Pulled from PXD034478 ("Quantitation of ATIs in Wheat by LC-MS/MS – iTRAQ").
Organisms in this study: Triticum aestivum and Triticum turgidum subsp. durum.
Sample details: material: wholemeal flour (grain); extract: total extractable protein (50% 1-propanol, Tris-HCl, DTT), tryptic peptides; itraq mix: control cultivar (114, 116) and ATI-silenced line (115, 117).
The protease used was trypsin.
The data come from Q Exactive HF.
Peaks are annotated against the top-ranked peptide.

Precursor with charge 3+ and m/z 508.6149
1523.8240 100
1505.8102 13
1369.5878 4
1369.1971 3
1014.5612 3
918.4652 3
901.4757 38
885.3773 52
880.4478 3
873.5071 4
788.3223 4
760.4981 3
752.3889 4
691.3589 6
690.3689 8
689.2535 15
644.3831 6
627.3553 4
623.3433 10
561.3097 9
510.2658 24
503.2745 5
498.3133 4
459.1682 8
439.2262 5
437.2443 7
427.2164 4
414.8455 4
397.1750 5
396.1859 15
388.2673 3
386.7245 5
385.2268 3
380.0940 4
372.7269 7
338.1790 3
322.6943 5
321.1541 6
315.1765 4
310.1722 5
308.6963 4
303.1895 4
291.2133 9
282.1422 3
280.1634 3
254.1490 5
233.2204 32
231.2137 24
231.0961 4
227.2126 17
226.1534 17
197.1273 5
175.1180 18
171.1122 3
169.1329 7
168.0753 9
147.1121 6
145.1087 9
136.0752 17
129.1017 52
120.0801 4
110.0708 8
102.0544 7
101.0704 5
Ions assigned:
ion	m/z
imm. Q	101.0704
imm. E	102.0544
imm. Y	136.0752
intact tag	145.1087
y1	175.1180
y2-NH3	321.1541
b4²⁺	322.6943
y2	338.1790
b2-NH3	385.2268
b5²⁺	386.7245
y3	439.2262
b3-NH3	498.3133
y4	510.2658
y5	623.3433
b4-NH3	627.3553
b4	644.3831
y6	752.3889
y7	880.4478
b6	901.4757
b7	1014.5612
p	1523.8240
Top hit: [+144.1021]-TRLEQEIATYR
How sure: almost certain, 99%
Close rivals: none found
Elemental formula: C63[13C]3H110N19[15N]O21
Theoretical neutral mass: 1522.8225 Da
Mass error: +0.2 ppm
Cleavages seen: 7 of 10
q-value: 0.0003
Observed mass: 1522.823 Da
Order not shown by the fragments: T1-E4